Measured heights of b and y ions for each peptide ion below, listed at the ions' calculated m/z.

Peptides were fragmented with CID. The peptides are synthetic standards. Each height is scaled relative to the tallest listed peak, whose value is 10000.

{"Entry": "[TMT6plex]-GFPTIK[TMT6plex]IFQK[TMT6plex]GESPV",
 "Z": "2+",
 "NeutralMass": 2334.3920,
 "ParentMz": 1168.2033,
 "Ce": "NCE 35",
 "mz_values": [1017.621,1061.137,924.589,951.577,953.100,1120.620,1102.703,845.493,852.527,1902.146,1215.786,1109.664,1233.704,745.445,973.552,1025.111,1362.855,1490.914,1590.962,632.361,745.960,434.260,681.931,795.985,608.397,560.814,903.050,531.313,1704.046,487.279,488.235],
 "intensity_values": [10000,4700,3601,3101,2900,2700,2600,1600,1100,1100,1000,900,900,800,800,800,800,800,800,700,600,500,500,500,400,300,300,200,200,100,100],
 "assignment": ["b12++","b13++","b10++","y13++","b11++","y8","b6","y6","y11++","y13","b7","b14++","y9","b5","y7","y14++","b8","b9","y10","b4","b9++","b2","b8++","y10++","b7++","y8++","y12++","b3","y11","y7++","y5"]}

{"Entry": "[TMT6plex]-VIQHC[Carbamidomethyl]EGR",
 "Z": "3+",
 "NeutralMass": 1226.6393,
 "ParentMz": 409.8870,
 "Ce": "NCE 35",
 "mz_values": [521.214,570.381,329.239,354.224,442.323,361.183,658.273,498.760,232.140,434.239,393.669,527.271,707.440,175.119,261.110,450.211],
 "intensity_values": [10000,8999,4600,3799,3501,3101,3000,2400,2300,2000,1400,700,700,600,500,400],
 "assignment": ["y4","b3","b1","b4++","b2","y3","y5","b6++","y2","b5++","y6++","b7++","b4","y1","y4++","y7++"]}

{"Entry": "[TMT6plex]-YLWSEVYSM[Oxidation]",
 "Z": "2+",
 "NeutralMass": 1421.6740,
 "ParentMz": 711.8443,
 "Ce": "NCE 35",
 "mz_values": [1007.540,1170.603,416.149,253.085,1257.635,908.472,692.397,515.217,731.292,779.429,506.318,917.371,644.260,393.234,1030.455],
 "intensity_values": [10000,8599,4900,2900,2800,2000,1300,1200,600,600,500,500,400,200,200],
 "assignment": ["b6","b7","y3","y2","b8","b5","b3","y4","y6","b4","b2","y7","y5","b1","y8"]}

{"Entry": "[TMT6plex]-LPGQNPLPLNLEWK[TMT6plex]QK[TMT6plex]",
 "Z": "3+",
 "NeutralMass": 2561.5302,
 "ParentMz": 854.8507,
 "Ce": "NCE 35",
 "mz_values": [1110.649,807.493,912.561,739.430,343.254,949.567,1613.978,969.582,524.339,1047.672,1176.714,504.334,625.387,376.276,702.424,861.592,1030.109,1094.138,645.403,864.035,1033.612,1062.123,588.861,836.483,1159.704,1289.798,1403.841,1515.873,1516.925,431.300,497.328,1273.747,1824.115],
 "intensity_values": [10000,4199,3401,1700,1400,1300,1200,1000,900,800,600,500,500,400,400,400,400,400,300,300,300,300,200,200,200,200,200,200,200,100,100,100,100],
 "assignment": ["y15++","y9++","y11++","b5","b1","b7","y9","y12++","y4++","y4","y5","y2","b4","y1","y7++","y3","b14++","b15++","y6++","y10++","y13++","y14++","y5++","b6","b9","y6","y7","b12","y8","y3++","b3","b10","y11"]}

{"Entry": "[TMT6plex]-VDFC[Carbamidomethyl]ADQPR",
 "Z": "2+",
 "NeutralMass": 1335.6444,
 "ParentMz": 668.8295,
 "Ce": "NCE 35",
 "mz_values": [937.429,400.230,444.266,893.393,1065.487,1008.420,329.239,272.172,751.365,822.402,591.334,746.325,586.294,1162.540,515.257],
 "intensity_values": [10000,4900,3501,3501,2000,1300,700,600,600,600,500,400,300,200,100],
 "assignment": ["b6","y3","b2","y7","b7","y8","b1","y2","b4","b5","b3","y6","y5","b8","y4"]}

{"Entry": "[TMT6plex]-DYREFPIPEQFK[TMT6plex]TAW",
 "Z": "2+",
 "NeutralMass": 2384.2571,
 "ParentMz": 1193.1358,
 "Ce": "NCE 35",
 "mz_values": [1021.041,1235.662,1150.609,1005.048,1091.091,1445.799,1009.567,1055.572,1376.705,734.440,793.404,881.508,940.473,1592.867,664.362,861.459],
 "intensity_values": [10000,1500,900,700,600,500,400,400,400,200,200,200,200,200,100,100],
 "assignment": ["y14++","y8","b7","b12++","b14++","y10","y6","b13++","b9","y4","b4","y5","b5","y11","b3","y12++"]}

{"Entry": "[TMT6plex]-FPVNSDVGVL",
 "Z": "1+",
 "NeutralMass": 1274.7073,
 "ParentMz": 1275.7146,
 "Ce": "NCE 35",
 "mz_values": [1144.620,889.462,988.530,1045.552,899.483,687.403,573.360,774.435,377.239,474.291],
 "intensity_values": [10000,9600,4399,3899,1600,900,800,700,600,200],
 "assignment": ["b9","b6","b7","b8","y9","b4","b3","b5","b1","b2"]}

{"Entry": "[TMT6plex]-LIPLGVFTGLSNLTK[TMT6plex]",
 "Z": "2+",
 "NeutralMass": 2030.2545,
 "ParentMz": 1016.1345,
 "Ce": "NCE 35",
 "mz_values": [1689.015,343.254,845.011,791.482,904.567,376.276,704.450,477.323,553.391,590.407,1127.703,1240.787,1478.878,822.565,961.588,969.633,1209.704,605.356,723.497,1062.636,1365.794,1441.862,1554.946,1575.931,456.338,666.475,788.469,1655.993],
 "intensity_values": [10000,3513,3513,3242,2703,2433,2433,1892,1081,1081,1081,1081,1081,811,811,811,811,540,540,540,540,540,540,540,270,270,270,270],
 "assignment": ["y14","b1","y14++","y5","y6","y1","y4","y2","b3","y3","b9","b10","y12","b6","y7","b7","y9","y9++","b5","y8","y11","b12","b13","y13","b2","b4","y13++","b14"]}